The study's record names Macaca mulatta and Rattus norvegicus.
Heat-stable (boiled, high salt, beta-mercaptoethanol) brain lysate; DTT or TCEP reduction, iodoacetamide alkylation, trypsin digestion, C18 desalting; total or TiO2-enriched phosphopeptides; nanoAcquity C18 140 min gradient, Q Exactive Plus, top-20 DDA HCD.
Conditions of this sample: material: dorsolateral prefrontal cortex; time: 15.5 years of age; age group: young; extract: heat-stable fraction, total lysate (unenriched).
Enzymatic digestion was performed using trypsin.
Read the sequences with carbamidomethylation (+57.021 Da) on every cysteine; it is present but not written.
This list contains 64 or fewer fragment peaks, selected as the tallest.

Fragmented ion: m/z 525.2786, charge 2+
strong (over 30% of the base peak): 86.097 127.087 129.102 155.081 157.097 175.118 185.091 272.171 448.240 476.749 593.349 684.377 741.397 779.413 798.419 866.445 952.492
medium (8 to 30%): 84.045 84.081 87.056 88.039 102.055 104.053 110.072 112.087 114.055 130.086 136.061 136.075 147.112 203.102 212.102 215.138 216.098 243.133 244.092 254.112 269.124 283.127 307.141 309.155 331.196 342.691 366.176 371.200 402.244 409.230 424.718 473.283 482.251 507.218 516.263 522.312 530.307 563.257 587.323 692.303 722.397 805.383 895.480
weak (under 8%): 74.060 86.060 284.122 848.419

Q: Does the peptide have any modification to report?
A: No.

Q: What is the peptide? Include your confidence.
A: PGPGGPGGAGVAR (prob. 99%)

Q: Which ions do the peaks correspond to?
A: 448.240 -> y11++ | 684.377 -> y8 | 155.081 -> b2 | 798.419 -> y10 | 175.118 -> y1 | 741.397 -> y9 | 157.097 -> internal-GV | 476.749 -> y12++ | 129.102 -> internal-GV-CO | 952.492 -> y12 | 127.087 -> a2 | 342.691 -> y8++ | 212.102 -> internal-GPG | 269.124 -> internal-GPGG | 366.176 -> b5 | 587.323 -> y7 | 530.307 -> y6 | 371.200 -> y9++ | 112.087 -> imm R-NH3 | 309.155 -> b4 | 402.244 -> y4 | 473.283 -> y5